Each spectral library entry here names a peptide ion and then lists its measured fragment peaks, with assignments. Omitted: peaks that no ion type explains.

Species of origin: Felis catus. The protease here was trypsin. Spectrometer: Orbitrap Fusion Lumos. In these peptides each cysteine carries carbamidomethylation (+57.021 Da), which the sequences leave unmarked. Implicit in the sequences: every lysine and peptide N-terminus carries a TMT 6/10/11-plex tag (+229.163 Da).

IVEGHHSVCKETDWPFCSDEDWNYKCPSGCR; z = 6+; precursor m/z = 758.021
110.071 12 imm(H)
136.075 16 imm(Y)
159.091 33 imm(W)
175.118 9 y1
230.170 35 whole tag
576.257 15 y5
578.987 14 b11+++
628.390 10 b4
628.810 16 y8++
651.009 100 b13+++
685.830 20 y9++
713.035 44 b14+++
745.384 14 b15+++
765.445 15 b5
778.870 37 y10++
794.400 12 b16+++
836.372 13 y11++
900.902 23 y12++
958.415 13 y13++
958.922 17 y13++ isotope
976.009 28 b13++
1001.935 34 y14++
1081.947 28 y15++
Certainty: 0.99

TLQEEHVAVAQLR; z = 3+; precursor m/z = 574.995
101.071 2 imm(Q)
102.055 5 imm(E)
110.071 61 imm(H)
143.118 3 int(VA-CO)
158.092 3 y1-NH3
171.112 2 int(VA)
175.119 10 y1
200.103 3 int(AQ)
209.140 4 int(HV-CO)
230.170 13 whole tag
237.134 5 int(HV)
249.098 4 int(EH-H2O)
259.092 2 int(EE)
267.109 6 int(EH)
271.177 5 y2-NH3
331.217 6 b1
366.176 3 int(EHV)
370.208 2 int(AVAQ)
444.302 13 b2
447.270 10 y8++
475.252 5 b6-H2O++
475.747 4 b6-NH3++
484.256 71 b6++
487.299 13 y4
533.790 13 b7++
568.992 5 parent-H2O+++
569.310 12 b8++
572.361 22 b3
586.368 22 y5
610.329 2 b9-NH3++
618.845 7 b9++
640.378 2 y6-NH3
657.404 100 y6
673.408 7 a4
684.377 2 b4-NH3
701.403 42 b4
756.472 58 y7
802.450 19 a5
812.438 3 b5-H2O
830.445 91 b5
893.530 11 y8
939.511 2 a6
967.503 7 b6
1022.569 3 y9
Certainty: 0.99